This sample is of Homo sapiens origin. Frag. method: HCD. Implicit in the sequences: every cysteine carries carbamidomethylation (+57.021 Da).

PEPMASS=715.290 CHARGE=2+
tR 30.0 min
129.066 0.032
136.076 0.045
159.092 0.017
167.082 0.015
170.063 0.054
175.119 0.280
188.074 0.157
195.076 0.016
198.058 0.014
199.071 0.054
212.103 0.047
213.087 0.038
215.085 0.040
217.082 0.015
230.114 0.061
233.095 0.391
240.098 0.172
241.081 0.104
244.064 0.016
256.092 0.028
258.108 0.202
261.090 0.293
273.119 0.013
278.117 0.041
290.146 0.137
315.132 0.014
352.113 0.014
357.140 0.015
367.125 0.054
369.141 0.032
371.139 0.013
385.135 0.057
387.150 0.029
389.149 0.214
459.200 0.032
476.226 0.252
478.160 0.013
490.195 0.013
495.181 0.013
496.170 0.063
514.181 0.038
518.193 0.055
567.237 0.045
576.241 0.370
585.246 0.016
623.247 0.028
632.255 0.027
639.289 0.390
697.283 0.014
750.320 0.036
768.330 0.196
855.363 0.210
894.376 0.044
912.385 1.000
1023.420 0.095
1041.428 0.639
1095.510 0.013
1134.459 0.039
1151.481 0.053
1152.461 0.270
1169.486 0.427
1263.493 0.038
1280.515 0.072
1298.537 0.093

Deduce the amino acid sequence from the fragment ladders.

Precursor neutral mass is 1428.565 Da (m/z 715.290, charge state 2+).

y ladder as read from the C-terminus, with water plus a proton (19.018) as the base:
y1 175.119: +156.101 = R
y2 290.146: +115.027 = D
y3 476.226: +186.080 = W
y4 639.289: +163.063 = Y
y5 768.330: +129.041 = E
y6 855.363: +87.033 = S
y7 912.385: +57.022 = G
y8 1041.428: +129.043 = E
y9 1169.486: +128.058 = Q
y10 1298.537: +129.051 = E
Remainder from the last y ion to MH+: 131.04 = M

b ladder, starting at 1.007 for a proton, read from the N-terminus:
b2 261.090: +260.083 = maybe E + M; order not shown
b3 389.149: +128.059 = Q
b4 518.193: +129.044 = E

Match = MEQEGSEYWDR, mass (calc.) = 1428.562 Da.

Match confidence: 99%
Fragment matches:
mz,ion
175.12,y1
290.15,y2
476.23,y3
639.29,y4
768.33,y5
855.36,y6
912.39,y7
1041.43,y8
1169.49,y9
585.25,y9²⁺
1298.54,y10
261.09,b2
389.15,b3
518.19,b4
273.12,y2-NH3
459.20,y3-NH3
750.32,y5-H2O
894.38,y7-H2O
1023.42,y8-H2O
1151.48,y9-H2O
1152.46,y9-NH3
576.24,y9-H2O²⁺
1280.52,y10-H2O
371.14,b3-H2O
233.10,a2
490.20,a4
199.07,internal-SE-H2O
217.08,internal-SE
230.11,internal-EQ-CO
240.10,internal-EQ-H2O
258.11,internal-EQ
315.13,internal-QEG
369.14,internal-EQE-H2O
387.15,internal-EQE
136.08,imm Y
159.09,imm W